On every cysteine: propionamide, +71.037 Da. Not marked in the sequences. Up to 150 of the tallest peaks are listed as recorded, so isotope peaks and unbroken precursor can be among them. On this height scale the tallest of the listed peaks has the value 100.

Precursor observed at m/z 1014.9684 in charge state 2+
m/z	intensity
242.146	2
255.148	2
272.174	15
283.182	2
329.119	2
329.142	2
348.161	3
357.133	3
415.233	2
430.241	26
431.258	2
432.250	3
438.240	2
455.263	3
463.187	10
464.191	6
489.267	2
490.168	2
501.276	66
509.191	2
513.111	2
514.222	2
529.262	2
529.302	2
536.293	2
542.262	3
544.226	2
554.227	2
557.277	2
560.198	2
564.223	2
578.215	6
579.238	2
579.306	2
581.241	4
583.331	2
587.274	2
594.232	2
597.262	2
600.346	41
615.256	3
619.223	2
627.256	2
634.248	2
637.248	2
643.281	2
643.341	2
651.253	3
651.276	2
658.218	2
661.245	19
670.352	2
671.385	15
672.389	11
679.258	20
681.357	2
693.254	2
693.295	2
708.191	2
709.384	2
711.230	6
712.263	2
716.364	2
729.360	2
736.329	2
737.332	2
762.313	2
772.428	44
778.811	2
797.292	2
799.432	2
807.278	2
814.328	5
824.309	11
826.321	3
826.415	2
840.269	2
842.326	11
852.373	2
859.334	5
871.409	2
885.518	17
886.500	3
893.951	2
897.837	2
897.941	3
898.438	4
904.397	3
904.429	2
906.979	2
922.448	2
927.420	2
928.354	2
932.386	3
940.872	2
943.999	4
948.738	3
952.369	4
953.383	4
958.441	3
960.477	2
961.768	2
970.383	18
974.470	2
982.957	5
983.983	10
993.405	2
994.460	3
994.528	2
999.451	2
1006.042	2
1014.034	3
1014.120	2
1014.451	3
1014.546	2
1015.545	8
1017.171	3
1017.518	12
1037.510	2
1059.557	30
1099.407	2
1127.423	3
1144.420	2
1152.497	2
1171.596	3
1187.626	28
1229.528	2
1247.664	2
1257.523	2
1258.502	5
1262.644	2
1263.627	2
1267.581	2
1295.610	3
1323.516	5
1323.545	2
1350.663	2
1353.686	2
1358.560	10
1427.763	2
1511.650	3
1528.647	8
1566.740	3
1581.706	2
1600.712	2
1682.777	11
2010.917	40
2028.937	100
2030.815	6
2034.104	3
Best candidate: SM(ox)IDDTYQCLTAVAGTPR 99%
Modified residues: oxidation on M2
Share of listed intensity explained: 62%
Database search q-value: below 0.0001
Protein match: Neurochondrin (NCDN, Q9UBB6)
Protein positions: 150-167
Residues the ladder does not order: S1-M2, G15-T16, P17-R18
Ions assigned: 2028.937 [precursor]; 501.276 [y5]; 772.428 [y8]; 600.346 [y6]; 1059.557 [y10]; 1187.626 [y11]; 430.241 [y4]; 679.258 [b6]; 661.245 [b6-H2O]; 970.383 [b8]; 885.518 [y9]; 272.174 [y2]; 671.385 [y7]; 842.326 [b7]; 672.389 [y7 iso1]; 824.309 [b7-H2O]; 463.187 [b4]; 1358.560 [b11]; 1528.647 [b13]; 578.215 [b5]; 464.191 [b4 iso1]; 814.328 [a7]; 898.438 [y16++ iso1]; 952.369 [b8-H2O]; 897.941 [y16++]; 1566.740 [y14]; 348.161 [b3]; 1511.650 [b13-NH3]; 1127.423 [b9-NH3]; 1144.420 [b9]; 255.148 [y2-NH3]; 560.198 [b5-H2O]; 583.331 [y6-NH3]; 1581.706 [b14-H2O]; 1257.523 [b10]; 1350.663 [y12]

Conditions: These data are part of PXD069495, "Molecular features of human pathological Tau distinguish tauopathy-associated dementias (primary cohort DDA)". The sample comes from Homo sapiens. Conditions of this sample: material: cerebral cortex; clinical group: chronic traumatic encephalopathy; extract: sarkosyl-insoluble fraction. The digest was prepared with trypsin. Instrument | timsTOF Pro.